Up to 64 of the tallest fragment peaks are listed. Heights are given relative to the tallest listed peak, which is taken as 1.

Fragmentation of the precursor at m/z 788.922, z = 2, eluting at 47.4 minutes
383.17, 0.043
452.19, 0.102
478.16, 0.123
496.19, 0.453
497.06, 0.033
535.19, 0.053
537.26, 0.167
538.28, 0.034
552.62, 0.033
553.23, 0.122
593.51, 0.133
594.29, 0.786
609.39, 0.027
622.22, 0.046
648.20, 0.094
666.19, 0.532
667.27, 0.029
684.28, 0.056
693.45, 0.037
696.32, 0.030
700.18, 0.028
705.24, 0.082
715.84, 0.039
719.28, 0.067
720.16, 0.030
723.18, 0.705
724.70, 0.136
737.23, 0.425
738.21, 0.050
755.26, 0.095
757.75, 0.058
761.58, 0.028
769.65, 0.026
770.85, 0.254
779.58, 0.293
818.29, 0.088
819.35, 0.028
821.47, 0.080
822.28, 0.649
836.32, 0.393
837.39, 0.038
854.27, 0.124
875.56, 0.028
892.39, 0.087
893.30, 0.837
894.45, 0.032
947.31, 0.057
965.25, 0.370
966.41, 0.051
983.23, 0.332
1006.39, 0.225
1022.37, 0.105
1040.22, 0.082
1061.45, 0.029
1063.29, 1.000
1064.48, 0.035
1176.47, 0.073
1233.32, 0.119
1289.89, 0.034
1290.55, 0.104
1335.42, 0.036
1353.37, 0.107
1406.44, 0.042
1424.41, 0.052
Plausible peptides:
1) GAGTGGLGLAVEGPSEAK[Label:13C(6)], probability 99%
Modified residues: a heavy SILAC label on K18 | Formula: C60[13C]6H111N19O25 | Matched intensity: 85% | Bonds covered: 14 of 17 | Source protein: Filamin-A (Flna, Q8BTM8) | Location: 1382-1399 | Observed mass: 1575.829 Da | Stretches of unproven order: G1-A2, P14-E16
Marked peaks:
b6-H2O	383.17
b7-H2O	496.19
b7-H2O 13C	497.06
y5	537.26
y5 13C	538.28
b8-H2O	553.23
y6	594.29
b9-H2O	666.19
b9-H2O 13C	667.27
b9	684.28
y15^2	696.32
y7-H2O	705.24
y7	723.18
y16^2	724.70
b10-H2O	737.23
b10-H2O 13C	738.21
b10	755.26
precursor-H2O^2	779.58
y8	822.28
b11-H2O	836.32
b11-H2O 13C	837.39
b11	854.27
y9	893.30
y9 13C	894.45
b12-H2O	965.25
b12-H2O 13C	966.41
b12	983.23
y10	1006.39
b13-H2O	1022.37
b13	1040.22
y11	1063.29
y11 13C	1064.48
y12	1176.47
y13	1233.32
y14	1290.55
b16-H2O	1335.42
b16	1353.37
b17-H2O	1406.44
b17	1424.41

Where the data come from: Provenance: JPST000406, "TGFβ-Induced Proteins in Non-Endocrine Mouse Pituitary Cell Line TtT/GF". The sample analysed here came from Mus musculus. Recorded for this sample: strain: TtT/GF; material: cultured cells; silac mix: vehicle (light) and SB431542 TGFβ receptor I inhibitor (heavy); fraction: fraction 4. Peptides were generated by digestion with trypsin. The spectra were recorded on LTQ Orbitrap. Fragments were measured at unit resolution, so match them within 0.5 m/z.